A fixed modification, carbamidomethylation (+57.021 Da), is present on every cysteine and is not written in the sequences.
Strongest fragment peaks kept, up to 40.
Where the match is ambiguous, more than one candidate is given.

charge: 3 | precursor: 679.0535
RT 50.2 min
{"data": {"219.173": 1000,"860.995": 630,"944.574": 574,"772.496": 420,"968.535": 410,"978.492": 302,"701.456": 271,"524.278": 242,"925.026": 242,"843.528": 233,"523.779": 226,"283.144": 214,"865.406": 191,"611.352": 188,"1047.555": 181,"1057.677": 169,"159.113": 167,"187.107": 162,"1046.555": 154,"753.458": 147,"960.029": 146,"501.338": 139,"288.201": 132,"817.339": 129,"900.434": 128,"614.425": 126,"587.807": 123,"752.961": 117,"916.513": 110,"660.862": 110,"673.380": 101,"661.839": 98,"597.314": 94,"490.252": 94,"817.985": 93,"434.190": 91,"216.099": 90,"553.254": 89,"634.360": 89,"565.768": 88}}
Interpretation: VSQSEALQILTAASILQIK and a sodium ion in place of a proton (+21.982 Da), position not fixed by the fragments (confidence 90%)
From protein: Zinc finger and BTB domain-containing protein 20 (Zbtb20, Q8K0L9)
Residues: 165-183
Species: Mus musculus
Precursor neutral mass: 2034.139 Da
Peak annotations: [(501.338, "y4"), (614.425, "y5"), (701.456, "y6"), (772.496, "y7"), (843.528, "y8"), (944.574, "y9"), (1057.677, "y10"), (860.995, "y16²⁺"), (925.026, "y17²⁺"), (968.535, "y18²⁺"), (187.107, "b2"), (865.406, "b8"), (978.492, "b9"), (916.513, "y17-NH3²⁺"), (960.029, "y18-NH3²⁺"), (159.113, "a2"), (673.380, "prec-NH3³⁺"), (216.099, "internal SQ")]

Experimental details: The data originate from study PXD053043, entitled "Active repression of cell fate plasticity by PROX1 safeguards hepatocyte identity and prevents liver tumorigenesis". Sample from Mus musculus. The sample was digested using trypsin. Setup: Orbitrap Exploris 480, HCD.